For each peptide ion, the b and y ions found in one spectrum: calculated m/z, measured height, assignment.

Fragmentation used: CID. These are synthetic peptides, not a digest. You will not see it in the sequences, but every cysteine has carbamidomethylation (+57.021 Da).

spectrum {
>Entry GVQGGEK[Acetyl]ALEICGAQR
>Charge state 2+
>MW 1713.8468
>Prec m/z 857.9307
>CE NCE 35
m/z,I(rel),annotation
285.16,0.020,b3
303.18,0.060,y2
342.18,0.010,b4
374.21,0.040,y3
399.20,0.010,b5
431.24,0.290,y4
528.24,0.040,b6
591.27,1.000,y5
594.31,0.010,y10++
687.35,0.020,y12++
698.35,0.160,b7
704.35,0.760,y6
706.85,0.020,b14++
715.86,0.070,y13++
769.38,0.230,b8
770.87,0.180,b15++
779.89,0.430,y14++
829.42,0.010,y15++
833.39,0.930,y7
882.47,0.300,b9
946.48,0.630,y8
1011.51,0.410,b10
1017.51,0.650,y9
1124.59,0.540,b11
1187.62,0.320,y10
1284.63,0.210,b12
1316.66,0.060,y11
1341.65,0.040,b13
1373.68,0.100,y12
1412.68,0.110,b14
1430.71,0.250,y13
1540.74,0.100,b15
}

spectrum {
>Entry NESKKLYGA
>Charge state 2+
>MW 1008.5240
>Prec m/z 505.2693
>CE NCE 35
m/z,I(rel),annotation
244.09,0.273,b2
310.14,0.091,y3
331.12,0.091,b3
383.73,0.455,y7++
423.22,0.091,y4
432.23,0.273,b7++
448.25,0.364,y8++
459.22,0.091,b4
460.75,0.955,b8++
551.32,0.182,y5
587.31,0.091,b5
679.41,0.182,y6
700.40,0.136,b6
766.45,1.000,y7
863.46,0.182,b7
}

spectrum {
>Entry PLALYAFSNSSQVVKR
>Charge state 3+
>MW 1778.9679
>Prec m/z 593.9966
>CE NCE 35
m/z,I(rel),annotation
211.14,0.090,b2
282.18,0.120,b3
303.21,0.020,y2
395.27,0.060,b4
402.28,0.030,y3
459.26,0.020,y8++
501.35,0.030,y4
502.78,0.050,y9++
558.33,0.050,b5
611.83,0.220,y11++
629.41,0.050,y5
693.36,0.340,y12++
716.44,0.030,y6
749.90,0.190,y13++
776.43,0.060,b7
785.42,1.000,y14++
803.47,0.030,y7
841.96,0.120,y15++
917.52,0.010,y8
1004.55,0.020,y9
}